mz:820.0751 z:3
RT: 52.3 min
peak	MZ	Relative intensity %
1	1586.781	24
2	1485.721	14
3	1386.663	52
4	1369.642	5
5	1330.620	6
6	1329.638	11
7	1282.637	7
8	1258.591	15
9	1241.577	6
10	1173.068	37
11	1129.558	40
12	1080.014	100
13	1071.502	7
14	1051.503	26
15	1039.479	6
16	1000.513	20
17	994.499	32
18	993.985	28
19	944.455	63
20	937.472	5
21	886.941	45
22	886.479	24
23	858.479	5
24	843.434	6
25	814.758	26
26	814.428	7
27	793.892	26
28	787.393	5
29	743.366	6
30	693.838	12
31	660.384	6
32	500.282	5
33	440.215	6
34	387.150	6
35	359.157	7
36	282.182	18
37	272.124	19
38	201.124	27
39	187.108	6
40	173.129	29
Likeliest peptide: ISVGDVDSVTVGAEENPESRNGVK
Assignment confidence: 0.99
Mass error: +2.1 ppm; Share of listed intensity explained: 86%; Bonds covered: 17 of 23; Protein's organism: Homo sapiens
Fragment assignments:
173.13  a2
187.11  int(SV)
201.12  b2
272.12  int(VGD)
282.18  b3-H2O
359.16  int(SVGD)
387.15  int(GDVD)
660.38  y6
693.84  y13(2+)
743.37  y14(2+)
793.89  y15(2+)
843.43  y16(2+)
886.48  y8
886.94  y17(2+)
944.46  y18(2+)
993.99  y19(2+)
1000.51  y9
1051.50  y20(2+)
1071.50  y21-NH3(2+)
1080.01  y21(2+)
1129.56  b12
1173.07  y23(2+)
1241.58  y11-NH3
1258.59  y11
1329.64  b14
1369.64  y13-NH3
1386.66  y13
1485.72  y14
1586.78  y15

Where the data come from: Source species: Homo sapiens. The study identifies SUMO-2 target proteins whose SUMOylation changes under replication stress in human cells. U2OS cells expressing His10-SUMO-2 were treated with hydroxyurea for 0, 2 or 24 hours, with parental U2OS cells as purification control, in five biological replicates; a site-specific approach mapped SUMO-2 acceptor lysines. The sample: strain: U2OS; treatment: hydroxyurea; time: 24 h; extract: His10-SUMO-2 conjugate purification (denaturing). Enzyme used for proteolysis: trypsin. Fragmentation was done with HCD.